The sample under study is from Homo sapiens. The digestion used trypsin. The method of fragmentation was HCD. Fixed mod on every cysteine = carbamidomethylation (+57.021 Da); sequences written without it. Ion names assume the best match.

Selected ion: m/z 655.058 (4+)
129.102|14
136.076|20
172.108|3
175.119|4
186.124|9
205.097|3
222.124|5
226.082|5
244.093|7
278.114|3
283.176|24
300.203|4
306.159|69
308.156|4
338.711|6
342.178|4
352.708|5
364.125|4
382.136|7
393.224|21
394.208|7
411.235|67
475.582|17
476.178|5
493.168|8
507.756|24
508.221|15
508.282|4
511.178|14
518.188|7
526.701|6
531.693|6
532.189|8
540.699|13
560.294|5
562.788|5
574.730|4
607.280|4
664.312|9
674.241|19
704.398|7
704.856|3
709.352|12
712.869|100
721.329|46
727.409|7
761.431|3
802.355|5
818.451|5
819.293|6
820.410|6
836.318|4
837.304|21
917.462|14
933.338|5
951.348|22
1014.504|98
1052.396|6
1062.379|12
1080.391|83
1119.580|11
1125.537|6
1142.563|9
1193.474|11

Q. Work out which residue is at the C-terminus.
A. R, arginine.

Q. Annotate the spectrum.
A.
175.119 → y1
306.159 → y2
508.221 → y4
664.312 → y6
721.329 → y7
1014.504 → y10
507.756 → y10 2+
1142.563 → y11
712.869 → y14 2+
475.582 → y14 3+
382.136 → b3
511.178 → b4
674.241 → b5
837.304 → b6
951.348 → b7
476.178 → b7 2+
1080.391 → b8
540.699 → b8 2+
1193.474 → b9
802.355 → b13 2+
1125.537 → y11-NH3
364.125 → b3-H2O
493.168 → b4-H2O
819.293 → b6-H2O
933.338 → b7-H2O
1062.379 → b8-H2O
531.693 → b8-H2O 2+
532.189 → b8-NH3 2+
1052.396 → a8
186.124 → int GK
226.082 → int NE-H2O
244.093 → int NE
278.114 → int YN
283.176 → int PGK
411.235 → int PGKQ
136.076 → immonium Y

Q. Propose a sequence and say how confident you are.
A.
1) EDHEYYNEIPGKQPPVGGVSDMR [99%]

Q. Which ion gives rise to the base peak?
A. The annotation at m/z 712.869 is y14 2+, which stands for the last 14 residues (PGKQPPVGGVSDMR), charge 2+.

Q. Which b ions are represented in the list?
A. b3, b4, b5, b6, b7, b8, b9 and b13.

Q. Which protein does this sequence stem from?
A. SHC-transforming protein 4 (SHC4, Q6S5L8), residues 370 to 392.

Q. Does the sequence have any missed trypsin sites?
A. Missed sites: 1, after K12.